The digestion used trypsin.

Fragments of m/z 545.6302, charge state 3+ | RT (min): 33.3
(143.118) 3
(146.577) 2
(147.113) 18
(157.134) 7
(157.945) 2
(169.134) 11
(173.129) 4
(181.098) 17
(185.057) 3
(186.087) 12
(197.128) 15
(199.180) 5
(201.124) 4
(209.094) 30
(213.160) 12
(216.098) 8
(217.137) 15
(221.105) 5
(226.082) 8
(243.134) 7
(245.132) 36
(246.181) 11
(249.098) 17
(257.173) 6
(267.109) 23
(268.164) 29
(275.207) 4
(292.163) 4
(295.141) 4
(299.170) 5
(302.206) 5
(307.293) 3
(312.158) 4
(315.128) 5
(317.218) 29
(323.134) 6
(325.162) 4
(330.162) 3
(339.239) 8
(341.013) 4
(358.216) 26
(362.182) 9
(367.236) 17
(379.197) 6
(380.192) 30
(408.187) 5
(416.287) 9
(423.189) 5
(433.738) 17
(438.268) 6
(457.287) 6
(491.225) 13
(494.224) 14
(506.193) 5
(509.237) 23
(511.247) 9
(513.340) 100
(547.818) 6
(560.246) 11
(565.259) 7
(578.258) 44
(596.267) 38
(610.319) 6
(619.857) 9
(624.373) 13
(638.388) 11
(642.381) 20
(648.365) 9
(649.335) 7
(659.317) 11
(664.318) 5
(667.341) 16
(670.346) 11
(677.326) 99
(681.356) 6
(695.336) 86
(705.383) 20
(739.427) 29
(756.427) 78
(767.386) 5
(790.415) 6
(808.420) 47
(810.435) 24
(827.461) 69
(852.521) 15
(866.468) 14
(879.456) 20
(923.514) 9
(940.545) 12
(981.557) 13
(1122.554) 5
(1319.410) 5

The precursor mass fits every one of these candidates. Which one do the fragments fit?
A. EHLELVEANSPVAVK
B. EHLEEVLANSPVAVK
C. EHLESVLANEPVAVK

C
Ion types: b and y; matched: 10 for A, 10 for B and 17 for C.

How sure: almost certain, 99%
Fragment assignments:
ion	m/z
y1	147.113
internal-PV-CO	169.134
internal-AN	186.087
internal-PV	197.128
internal-VL	213.160
internal-LE	243.134
y2	246.181
b2-H2O	249.098
y5 2+	257.173
b2	267.109
internal-PVA	268.164
internal-LAN	299.170
internal-ANE	315.128
y3	317.218
b3-H2O	362.182
internal-PVAV	367.236
b3	380.192
y4	416.287
b4-H2O	491.225
b4	509.237
y5	513.340
b5-H2O	578.258
b5	596.267
y6-H2O	624.373
y6	642.381
a6	667.341
b6-H2O	677.326
b6	695.336
y7	756.427
b7-H2O	790.415
b7	808.420
y8-NH3	810.435
y8	827.461
b8	879.456
y9-NH3	923.514
y9	940.545